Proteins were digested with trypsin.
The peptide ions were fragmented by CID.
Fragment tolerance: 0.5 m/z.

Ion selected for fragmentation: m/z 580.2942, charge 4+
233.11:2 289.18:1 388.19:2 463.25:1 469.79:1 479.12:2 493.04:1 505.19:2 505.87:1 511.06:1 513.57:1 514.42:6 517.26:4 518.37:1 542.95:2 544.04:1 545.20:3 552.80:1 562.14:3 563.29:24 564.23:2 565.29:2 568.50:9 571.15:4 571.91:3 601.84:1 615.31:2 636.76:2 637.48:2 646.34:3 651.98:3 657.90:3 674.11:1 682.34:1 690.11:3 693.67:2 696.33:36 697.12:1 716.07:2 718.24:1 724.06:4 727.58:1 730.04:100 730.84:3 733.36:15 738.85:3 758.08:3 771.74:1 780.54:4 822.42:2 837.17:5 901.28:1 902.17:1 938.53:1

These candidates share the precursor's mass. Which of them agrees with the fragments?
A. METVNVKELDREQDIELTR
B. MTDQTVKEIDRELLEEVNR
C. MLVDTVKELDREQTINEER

The answer is B. Ion types: b and y; matched: 9 for A, 18 for B and 2 for C.

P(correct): 0.99
Matched peaks:
388.19 y(3)+
517.26 y(4)+
518.37 y(4)+ isotope
646.34 y(5)+
657.90 y(16)+++
696.33 y(17)+++
730.04 y(18)+++
758.08 y(12)++
780.54 b(13)++
837.17 b(14)++